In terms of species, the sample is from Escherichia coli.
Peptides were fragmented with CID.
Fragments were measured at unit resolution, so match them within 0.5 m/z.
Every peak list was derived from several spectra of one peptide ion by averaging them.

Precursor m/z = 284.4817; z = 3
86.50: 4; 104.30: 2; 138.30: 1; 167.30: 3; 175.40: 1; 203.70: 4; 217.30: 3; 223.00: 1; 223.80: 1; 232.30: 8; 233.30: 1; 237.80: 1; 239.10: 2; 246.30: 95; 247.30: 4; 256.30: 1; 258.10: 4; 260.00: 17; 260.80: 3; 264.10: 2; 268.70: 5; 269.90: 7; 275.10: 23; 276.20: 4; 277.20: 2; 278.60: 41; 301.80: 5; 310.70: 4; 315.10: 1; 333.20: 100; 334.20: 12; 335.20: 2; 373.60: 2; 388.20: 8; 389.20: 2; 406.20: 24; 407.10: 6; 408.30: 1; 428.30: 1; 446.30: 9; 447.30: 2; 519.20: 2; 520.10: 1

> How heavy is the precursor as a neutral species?
Take the m/z, subtract 1.00728, multiply what remains by 3, and you get 850.423 Da.

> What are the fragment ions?
- 232.30: y(2) +GR
- 333.20: y(3) +T
- 167.30: y(3) 2+
- 446.30: y(4) +I
- 275.10: b(2) +HH
- 406.20: b(3) +M
- 203.70: b(3) 2+
- 260.00: b(4) 2+ +I
- 310.70: b(5) 2+ +T
- 388.20: b(3)-H2O
- 278.60: precursor-H2O 3+
- 389.20: b(3)-H2O 13C
- 407.10: b(3) 13C
- 447.30: y(4) 13C

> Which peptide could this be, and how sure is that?
HHMITGR
Probability correct: 0.98